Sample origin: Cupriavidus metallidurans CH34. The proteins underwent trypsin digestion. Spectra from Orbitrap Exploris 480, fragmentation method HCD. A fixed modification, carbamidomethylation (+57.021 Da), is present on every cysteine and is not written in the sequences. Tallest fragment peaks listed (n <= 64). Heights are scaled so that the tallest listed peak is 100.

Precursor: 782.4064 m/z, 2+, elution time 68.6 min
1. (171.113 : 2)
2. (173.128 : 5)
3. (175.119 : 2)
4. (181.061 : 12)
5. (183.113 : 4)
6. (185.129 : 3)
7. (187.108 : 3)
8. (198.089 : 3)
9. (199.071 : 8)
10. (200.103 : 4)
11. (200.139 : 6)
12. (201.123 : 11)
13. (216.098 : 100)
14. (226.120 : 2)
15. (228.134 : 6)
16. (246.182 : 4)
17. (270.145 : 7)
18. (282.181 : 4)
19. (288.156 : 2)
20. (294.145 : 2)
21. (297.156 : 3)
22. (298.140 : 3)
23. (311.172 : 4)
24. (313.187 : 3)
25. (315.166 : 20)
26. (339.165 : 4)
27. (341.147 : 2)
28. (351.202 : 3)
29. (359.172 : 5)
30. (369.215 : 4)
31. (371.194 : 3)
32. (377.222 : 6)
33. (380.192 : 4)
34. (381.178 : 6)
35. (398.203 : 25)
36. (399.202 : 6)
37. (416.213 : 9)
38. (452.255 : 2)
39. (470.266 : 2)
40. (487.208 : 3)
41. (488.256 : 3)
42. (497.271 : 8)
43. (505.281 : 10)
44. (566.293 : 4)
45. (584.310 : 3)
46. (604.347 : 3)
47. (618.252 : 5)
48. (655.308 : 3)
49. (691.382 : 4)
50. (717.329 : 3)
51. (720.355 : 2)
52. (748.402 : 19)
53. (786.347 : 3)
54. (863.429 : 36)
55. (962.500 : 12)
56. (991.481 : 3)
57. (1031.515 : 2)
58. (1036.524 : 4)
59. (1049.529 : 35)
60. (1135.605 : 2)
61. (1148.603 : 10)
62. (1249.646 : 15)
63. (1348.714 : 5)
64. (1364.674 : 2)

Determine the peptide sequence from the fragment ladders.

Precursor at m/z 782.4064 and 2+, hence neutral mass 1562.798 Da.

y ladder (C-terminus first), start = water + proton (19.018):
y2 246.182: +227.164 = a gap that may be K + V (this step gives no order)
y3 377.222: +131.040 = M
y4 505.281: +128.059 = Q
y5 604.347: +99.066 = V
y6 691.382: +87.035 = S
y7 748.402: +57.020 = G
y8 863.429: +115.027 = a mass that would fit D
y9 962.500: +99.071 = V
y10 1049.529: +87.029 = S
y11 1148.603: +99.074 = V
y12 1249.646: +101.043 = T
y13 1348.714: +99.068 = V
What is left from the last y ion to MH+: 215.09 = a gap that may be N + T, or Q + S (this step gives no order)

b ions in order from the N-terminus, measured from a proton (1.007):
b2 216.098: +215.091 = a gap that may be N + T, or Q + S (this step gives no order)
b3 315.166: +99.068 = V
b4 416.213: +101.047 = T

Result: <gap 215.091>VTVSV<gap 115.027>GSVQM<gap 227.164>, incomplete where a mass is shown.

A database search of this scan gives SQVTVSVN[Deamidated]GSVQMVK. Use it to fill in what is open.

215.091 Da is SQ, whose residues add up to 215.091.
115.027 Da is N[Deamidated], whose residues add up to 115.027.
227.164 Da is VK, whose residues add up to 227.163.
The peptide's calculated mass is 1562.797 Da.

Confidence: 99%
Fragment ions: internal VT-CO (173.128); internal VT-H2O (183.113); internal VS (187.108); b2-H2O (198.089); b2-NH3 (199.071); internal QV-CO (200.139); internal VT (201.123); b2 (216.098); internal QV (228.134); y2 (246.182); internal TVS-H2O (270.145); internal TVS (288.156); b3-H2O (297.156); b3-NH3 (298.140); b3 (315.166); internal VQM (359.172); y3 (377.222); b4-H2O (398.203); b4 (416.213); y4-NH3 (488.256); b5-H2O (497.271); y4 (505.281); y11-NH3^2 (566.293); y5 (604.347); y6 (691.382); y7 (748.402); y8 (863.429); y9 (962.500); y10-H2O (1031.515); y10 (1049.529); y11 (1148.603); y12 (1249.646); y13 (1348.714)